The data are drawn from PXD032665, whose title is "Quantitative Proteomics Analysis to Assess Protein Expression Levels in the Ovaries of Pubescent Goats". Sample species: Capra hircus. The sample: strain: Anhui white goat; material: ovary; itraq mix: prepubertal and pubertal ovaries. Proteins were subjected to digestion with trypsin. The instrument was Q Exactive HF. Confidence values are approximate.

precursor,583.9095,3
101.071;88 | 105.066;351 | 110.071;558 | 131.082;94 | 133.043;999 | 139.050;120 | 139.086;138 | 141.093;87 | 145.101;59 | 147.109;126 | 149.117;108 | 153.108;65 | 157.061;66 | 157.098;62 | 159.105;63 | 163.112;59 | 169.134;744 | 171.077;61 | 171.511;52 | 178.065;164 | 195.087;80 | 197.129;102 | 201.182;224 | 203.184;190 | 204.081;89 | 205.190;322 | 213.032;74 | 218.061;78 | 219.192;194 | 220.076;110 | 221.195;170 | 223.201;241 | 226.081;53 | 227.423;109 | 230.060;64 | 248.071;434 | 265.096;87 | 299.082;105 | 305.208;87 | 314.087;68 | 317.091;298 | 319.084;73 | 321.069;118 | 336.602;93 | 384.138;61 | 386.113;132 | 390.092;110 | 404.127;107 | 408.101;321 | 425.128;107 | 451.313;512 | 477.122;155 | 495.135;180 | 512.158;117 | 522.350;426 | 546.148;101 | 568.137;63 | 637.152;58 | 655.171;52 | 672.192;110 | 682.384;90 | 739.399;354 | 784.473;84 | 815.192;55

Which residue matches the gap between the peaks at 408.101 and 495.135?
The spacing comes out at 87.034. That corresponds to serine (S), residue mass 87.032.

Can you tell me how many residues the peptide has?
Number of residues: 12.

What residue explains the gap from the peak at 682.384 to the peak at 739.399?
The spacing comes out at 57.015. That corresponds to glycine (G), residue mass 57.021.

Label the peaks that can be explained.
451.313 y1, 522.350 y2, 682.384 y3, 739.399 y4, 248.071 b2, 408.101 b3, 495.135 b4, 655.171 b5, 815.192 b6, 230.060 b2-H2O, 390.092 b3-H2O, 477.122 b4-H2O, 637.152 b5-H2O, 220.076 a2, 133.043 Imm-C(cam)

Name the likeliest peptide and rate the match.
SC[Carbamidomethyl]C[Carbamidomethyl]SC[Carbamidomethyl]C[Carbamidomethyl]PVGC[Carbamidomethyl]AK[iTRAQ8plex]
Chance of being right: 99%
Next best: none

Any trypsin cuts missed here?
It has none.

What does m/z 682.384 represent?
mz=682.384; ion=y3; description=the last 3 residues (CAK), charge 1+

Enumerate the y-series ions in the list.
y1, y2, y3 and y4.

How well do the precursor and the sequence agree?
The calculated m/z comes out at 583.9099, for an error of -0.7 ppm.